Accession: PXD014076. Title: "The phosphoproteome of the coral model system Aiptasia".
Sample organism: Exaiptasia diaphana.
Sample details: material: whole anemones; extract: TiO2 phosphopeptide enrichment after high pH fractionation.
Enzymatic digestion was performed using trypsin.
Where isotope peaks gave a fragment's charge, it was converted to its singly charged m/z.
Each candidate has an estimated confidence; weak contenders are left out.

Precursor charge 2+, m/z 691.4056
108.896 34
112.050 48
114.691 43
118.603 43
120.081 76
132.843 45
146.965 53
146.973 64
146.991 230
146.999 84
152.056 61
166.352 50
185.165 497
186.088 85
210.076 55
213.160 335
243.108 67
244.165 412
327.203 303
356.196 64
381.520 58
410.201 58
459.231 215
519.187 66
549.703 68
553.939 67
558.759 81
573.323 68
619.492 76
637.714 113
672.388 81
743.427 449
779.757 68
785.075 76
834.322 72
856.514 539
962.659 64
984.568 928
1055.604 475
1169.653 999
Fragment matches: y2 244.165; y5 573.323; y6 672.388; y7 743.427; y8 856.514; y10 984.568; y11 1055.604; y12 1169.653; b2 213.160; b3 327.203; a2 185.165; NA internal 186.088; NAG internal 243.108
Possible peptides: {"VLNAGALAVSLEPK": "99%"}
Modified residues: none
Calculated mass: 1380.7977 Da
Error: -0.7 ppm
Intensity explained: 72%
Protein match: Uncharacterized protein (A0A913X9I3)
Protein positions: 232-245
Organism: Exaiptasia diaphana
Neutral mass: 1380.797 Da